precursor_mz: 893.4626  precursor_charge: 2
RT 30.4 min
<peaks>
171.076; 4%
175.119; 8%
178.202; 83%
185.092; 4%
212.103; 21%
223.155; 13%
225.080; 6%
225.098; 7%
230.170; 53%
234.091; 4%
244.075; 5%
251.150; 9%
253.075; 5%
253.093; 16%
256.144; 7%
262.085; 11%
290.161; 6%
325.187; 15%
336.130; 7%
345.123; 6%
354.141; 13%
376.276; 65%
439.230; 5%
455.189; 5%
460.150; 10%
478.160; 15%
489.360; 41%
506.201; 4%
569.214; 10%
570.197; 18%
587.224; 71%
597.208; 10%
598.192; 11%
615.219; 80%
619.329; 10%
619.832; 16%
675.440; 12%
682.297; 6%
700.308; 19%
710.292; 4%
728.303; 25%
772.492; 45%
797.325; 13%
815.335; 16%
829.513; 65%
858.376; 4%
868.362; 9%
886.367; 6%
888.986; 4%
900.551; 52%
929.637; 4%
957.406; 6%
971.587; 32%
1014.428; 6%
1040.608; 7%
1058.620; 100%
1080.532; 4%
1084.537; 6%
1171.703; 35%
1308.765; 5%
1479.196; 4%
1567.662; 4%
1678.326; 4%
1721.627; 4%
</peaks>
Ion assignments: 376.276 (y1 +K[TMT6plex]), 489.360 (y2 +L), 675.440 (y3 +W), 772.492 (y4 +P), 829.513 (y5 +G), 900.551 (y6 +A), 971.587 (y7 +A), 1058.620 (y8 +S), 1171.703 (y9 +I), 1308.765 (y10 +H), 262.085 (b2 +C[Carbamidomethyl]T), 478.160 (b4 +TD), 615.219 (b5 +H), 728.303 (b6 +I), 815.335 (b7 +S), 886.367 (b8 +A), 957.406 (b9 +A), 1014.428 (b10 +G), 1040.608 (y8-H2O), 244.075 (b2-H2O), 345.123 (b3-H2O), 460.150 (b4-H2O), 597.208 (b5-H2O), 710.292 (b6-H2O), 797.325 (b7-H2O), 868.362 (b8-H2O), 234.091 (a2), 587.224 (a5), 700.308 (a6), 858.376 (a8), 223.155 (HI-CO internal), 225.098 (DH-CO internal), 251.150 (HI internal), 253.093 (DH internal), 336.130 (TDH-H2O internal), 354.141 (TDH internal), 455.189 (TTDH internal), 230.170 (whole tag)
Interpretation: C[Carbamidomethyl]TTDHISAAGPWLK[TMT6plex] - 0.99
Modified residues: carbamidomethylation on C1 and a TMT 6/10/11-plex tag on K14
Chemical formula: C76[13C]4H125N20[15N]O23S
Calculated monoisotopic mass: 1784.9082 Da
Precursor mass error: +1.3 ppm
Bonds covered: 11 of 13
Neutral mass: 1784.911 Da
Residues whose order the peaks leave open: C1-T2, T3-D4

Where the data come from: The analysed material came from Mus musculus. Sample conditions: run type: fraction series; material: liver; genotype: Hlcs floxed; time: 24 h fasted; tmt mix: eGFP-injected control and iCre-injected Hlcs liver knockout; fraction: 1. Peptides were generated by digestion with trypsin. The fragmentation method was HCD, and the measurements were made on Orbitrap Fusion Lumos.